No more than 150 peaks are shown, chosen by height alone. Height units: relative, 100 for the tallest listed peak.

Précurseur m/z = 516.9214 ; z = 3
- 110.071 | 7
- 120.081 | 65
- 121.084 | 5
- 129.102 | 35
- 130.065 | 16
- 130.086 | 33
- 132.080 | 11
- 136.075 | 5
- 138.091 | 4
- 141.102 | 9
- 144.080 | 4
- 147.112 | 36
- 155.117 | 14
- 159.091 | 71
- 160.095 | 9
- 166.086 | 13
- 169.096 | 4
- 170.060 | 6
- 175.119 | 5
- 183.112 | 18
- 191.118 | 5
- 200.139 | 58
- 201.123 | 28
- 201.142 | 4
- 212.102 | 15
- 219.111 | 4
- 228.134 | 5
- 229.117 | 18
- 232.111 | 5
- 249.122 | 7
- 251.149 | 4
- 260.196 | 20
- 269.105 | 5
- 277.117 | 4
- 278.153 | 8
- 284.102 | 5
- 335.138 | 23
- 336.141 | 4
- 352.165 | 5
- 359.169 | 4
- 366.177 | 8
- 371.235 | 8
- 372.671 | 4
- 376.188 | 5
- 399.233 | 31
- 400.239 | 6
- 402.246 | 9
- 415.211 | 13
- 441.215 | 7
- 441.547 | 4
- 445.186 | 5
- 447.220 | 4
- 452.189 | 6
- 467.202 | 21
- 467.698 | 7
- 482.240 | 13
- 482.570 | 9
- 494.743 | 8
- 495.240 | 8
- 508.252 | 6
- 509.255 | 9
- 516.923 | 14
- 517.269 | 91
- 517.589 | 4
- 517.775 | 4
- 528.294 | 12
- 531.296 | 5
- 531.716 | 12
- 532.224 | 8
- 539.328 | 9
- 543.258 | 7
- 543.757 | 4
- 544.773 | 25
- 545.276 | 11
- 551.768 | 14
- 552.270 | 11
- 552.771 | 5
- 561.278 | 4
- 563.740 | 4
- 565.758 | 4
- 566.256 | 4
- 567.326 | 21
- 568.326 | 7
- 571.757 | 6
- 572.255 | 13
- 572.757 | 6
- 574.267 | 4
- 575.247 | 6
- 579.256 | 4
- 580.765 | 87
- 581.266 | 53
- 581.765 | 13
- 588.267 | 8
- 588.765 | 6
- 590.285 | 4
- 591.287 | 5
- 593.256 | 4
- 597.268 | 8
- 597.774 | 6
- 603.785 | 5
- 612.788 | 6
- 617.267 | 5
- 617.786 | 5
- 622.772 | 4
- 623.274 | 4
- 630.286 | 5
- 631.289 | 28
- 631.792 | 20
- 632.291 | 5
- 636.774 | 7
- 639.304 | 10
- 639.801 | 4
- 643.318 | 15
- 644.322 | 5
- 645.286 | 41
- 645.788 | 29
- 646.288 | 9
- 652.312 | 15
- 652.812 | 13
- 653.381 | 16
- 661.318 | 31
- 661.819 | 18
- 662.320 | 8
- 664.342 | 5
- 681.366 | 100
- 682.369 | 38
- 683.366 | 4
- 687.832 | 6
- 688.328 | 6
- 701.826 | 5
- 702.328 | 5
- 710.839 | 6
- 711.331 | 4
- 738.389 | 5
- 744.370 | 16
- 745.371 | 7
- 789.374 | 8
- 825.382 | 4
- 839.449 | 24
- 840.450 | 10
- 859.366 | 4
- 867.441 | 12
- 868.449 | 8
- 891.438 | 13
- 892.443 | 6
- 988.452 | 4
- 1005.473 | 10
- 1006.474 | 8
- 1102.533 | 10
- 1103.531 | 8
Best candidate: VEFAPNFTDIHMK
Conf.: 0.99
PTMs: none
Molecular formula: C71H105N17O20S
Precursor mass error: -1.2 ppm
Cleavages seen: 11 of 12
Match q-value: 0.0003
Protein: Exo-poly-alpha-D-galacturonosidase (PBR_0309, D8E084)
Residues: 397-409
Protein's organism: Segatella baroniae
Observed mass: 1547.742 Da
Order not fixed by the main ion series: V1-E2
Peaks accounted for: 110.071 immonium H, 120.081 immonium F, 121.084 immonium F M+1, 129.102 y_1-18, 130.086 y_1-17, 147.112 y_1, 201.123 a_2, 229.117 b_2, 278.153 y_2, 359.169 PNF internal, 366.177 DIH internal, 376.188 b_3, 415.211 y_3, 447.220 b_4, 516.923 parent^3, 528.294 y_4, 543.258 y_9-17^2, 543.757 y_9-17^2 M+1, 551.768 y_9^2, 552.270 y_9^2 M+1, 552.771 y_9^2 M+2, 575.247 PNFTD internal, 643.318 y_5, 644.322 y_5 M+1, 652.312 y_11-17^2, 652.812 y_11-17^2 M+1, 688.328 PNFTDI internal, 701.826 b_12^2, 702.328 b_12^2 M+1, 744.370 y_6, 745.371 y_6 M+1, 891.438 y_7, 892.443 y_7 M+1, 988.452 y_8-17, 1005.473 y_8, 1006.474 y_8 M+1, 1102.533 y_9, 1103.531 y_9 M+1

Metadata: The sample was taken from Segatella baroniae B14. Sample details: strain: B14; material: cells; medium: M2-B. The sample was digested using trypsin. Instrument: Q Exactive HF; fragmentation: HCD.